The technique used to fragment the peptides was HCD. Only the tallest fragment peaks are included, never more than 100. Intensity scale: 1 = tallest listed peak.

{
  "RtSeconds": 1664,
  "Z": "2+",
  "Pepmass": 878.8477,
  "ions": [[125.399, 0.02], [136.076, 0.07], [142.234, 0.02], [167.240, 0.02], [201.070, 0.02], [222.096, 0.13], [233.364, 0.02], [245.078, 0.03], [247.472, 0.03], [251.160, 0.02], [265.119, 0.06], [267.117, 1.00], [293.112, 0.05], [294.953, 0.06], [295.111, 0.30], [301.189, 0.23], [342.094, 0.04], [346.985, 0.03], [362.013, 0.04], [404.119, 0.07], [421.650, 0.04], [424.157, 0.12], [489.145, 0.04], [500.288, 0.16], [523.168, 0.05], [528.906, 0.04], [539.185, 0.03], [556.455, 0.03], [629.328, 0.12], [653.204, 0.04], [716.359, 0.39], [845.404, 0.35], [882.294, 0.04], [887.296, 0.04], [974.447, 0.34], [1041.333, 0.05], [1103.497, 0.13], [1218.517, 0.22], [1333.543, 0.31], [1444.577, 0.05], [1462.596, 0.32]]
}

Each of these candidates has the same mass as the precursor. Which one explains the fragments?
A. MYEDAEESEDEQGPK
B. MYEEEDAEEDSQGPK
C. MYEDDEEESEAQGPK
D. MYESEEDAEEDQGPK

C, i.e. MYEDDEEESEAQGPK.

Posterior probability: 0.99
Peak assignments: 301.189 y3 +GPK, 500.288 y5 +AQ, 629.328 y6 +E, 716.359 y7 +S, 845.404 y8 +E, 974.447 y9 +E, 1103.497 y10 +E, 1218.517 y11 +D, 1333.543 y12 +D, 1462.596 y13 +E, 295.111 b2 +MY, 424.157 b3 +E, 539.185 b4 +D, 1041.333 b8, 1444.577 y13-18, 267.117 a2, 245.078 ED internal, 265.119 YE-28 internal, 293.112 YE internal, 523.168 YEDD internal, 136.076 Y immonium